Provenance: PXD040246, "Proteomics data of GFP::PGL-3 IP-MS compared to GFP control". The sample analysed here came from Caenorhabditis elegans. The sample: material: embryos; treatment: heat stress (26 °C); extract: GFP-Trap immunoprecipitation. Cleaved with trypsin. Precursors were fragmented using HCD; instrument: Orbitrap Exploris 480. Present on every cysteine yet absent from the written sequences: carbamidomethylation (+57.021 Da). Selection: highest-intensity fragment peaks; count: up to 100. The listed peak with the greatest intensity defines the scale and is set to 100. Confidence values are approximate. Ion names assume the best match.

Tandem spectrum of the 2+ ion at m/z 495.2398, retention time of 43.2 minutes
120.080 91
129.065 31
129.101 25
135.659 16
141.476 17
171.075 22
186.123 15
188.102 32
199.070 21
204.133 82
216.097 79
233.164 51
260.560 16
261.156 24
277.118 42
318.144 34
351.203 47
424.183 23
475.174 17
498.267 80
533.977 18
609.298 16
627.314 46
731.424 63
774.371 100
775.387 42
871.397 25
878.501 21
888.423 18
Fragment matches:
| m/z | ion |
|---|---|
| 204.133 | y2+ |
| 351.203 | y3+ |
| 498.267 | y4+ |
| 627.314 | y5+ |
| 774.371 | y6+ |
| 888.423 | y7+ |
| 216.097 | b2+ |
| 129.101 | y1-H2O+ |
| 186.123 | y2-H2O+ |
| 609.298 | y5-H2O+ |
| 871.397 | y7-NH3+ |
| 199.070 | b2-NH3+ |
| 475.174 | b4-NH3+ |
| 188.102 | a2+ |
| 277.118 | internal FE |
| 424.183 | internal FEF |
| 120.080 | imm F |
Best hit: TNFEFFGK
Est. probability: 0.99
Alternative assignments: none in contention
Elemental formula: C48H64N10O13; Calculated monoisotopic mass: 988.4654 Da; Error: -0.4 ppm; Share of listed intensity explained: 68%; Source protein: Mitochondrial import receptor subunit tomm-70 (tomm-70, Q02335); Location: 155-162; Residues whose order the peaks leave open: G7-K8